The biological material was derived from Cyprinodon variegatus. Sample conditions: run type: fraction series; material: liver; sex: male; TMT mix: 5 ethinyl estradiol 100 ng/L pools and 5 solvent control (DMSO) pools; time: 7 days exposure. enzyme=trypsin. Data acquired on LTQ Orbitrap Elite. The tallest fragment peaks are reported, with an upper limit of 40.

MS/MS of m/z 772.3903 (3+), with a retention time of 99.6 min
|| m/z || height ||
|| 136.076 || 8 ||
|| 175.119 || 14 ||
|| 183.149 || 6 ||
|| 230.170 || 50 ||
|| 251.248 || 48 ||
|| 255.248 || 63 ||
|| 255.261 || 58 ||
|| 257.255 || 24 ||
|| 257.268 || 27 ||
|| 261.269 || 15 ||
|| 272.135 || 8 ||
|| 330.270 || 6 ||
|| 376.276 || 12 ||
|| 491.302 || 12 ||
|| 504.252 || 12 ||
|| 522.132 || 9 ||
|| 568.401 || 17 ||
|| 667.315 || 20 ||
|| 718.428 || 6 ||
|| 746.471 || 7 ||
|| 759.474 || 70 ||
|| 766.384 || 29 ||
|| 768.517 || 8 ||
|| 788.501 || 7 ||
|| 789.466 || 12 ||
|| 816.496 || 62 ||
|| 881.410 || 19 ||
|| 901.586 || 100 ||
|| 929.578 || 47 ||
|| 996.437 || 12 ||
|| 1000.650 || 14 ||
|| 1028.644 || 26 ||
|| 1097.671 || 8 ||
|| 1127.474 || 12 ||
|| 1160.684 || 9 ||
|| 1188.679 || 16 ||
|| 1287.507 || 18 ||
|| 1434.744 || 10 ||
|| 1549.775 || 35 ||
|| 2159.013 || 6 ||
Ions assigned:
175.119: y1+ +R
504.252: y5+
667.315: y6+ +Y
766.384: y7+ +V
881.410: y8+ +D
996.437: y9+ +D
1127.474: y10+ +M
1287.507: y11+ +C[Carbamidomethyl]
759.474: b3+ +[TMT6plex]-K[TMT6plex]GD
816.496: b4+ +G
929.578: b5+ +I
1028.644: b6+ +V
1188.679: b7+ +C[Carbamidomethyl]
1434.744: b9+ +MD
1549.775: b10+ +D
272.135: y2-NH3+
788.501: a4+
901.586: a5+
1000.650: a6+
1160.684: a7+
522.132: int. C[Carbamidomethyl]MDD
136.076: imm. Y
230.170: intact tag
What it could be:
#1 [TMT6plex]-K[TMT6plex]GDGIVC[Carbamidomethyl]MDDVYGGTNR	99%
Modifications: a TMT 6/10/11-plex tag on the N-terminus, a TMT 6/10/11-plex tag on K1 and carbamidomethylation on C7
Molecular formula: C91[13C]8H161N25[15N]2O32S2
Theoretical neutral mass: 2314.1451 Da
Error: +1.7 ppm
Intensity explained: 64%
Cleavages seen: 11 of 16
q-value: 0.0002
Protein's organism: Cyprinodon variegatus
Measured neutral mass: 2314.149 Da
Order not fixed by the main ion series: K1-D3, G13-N16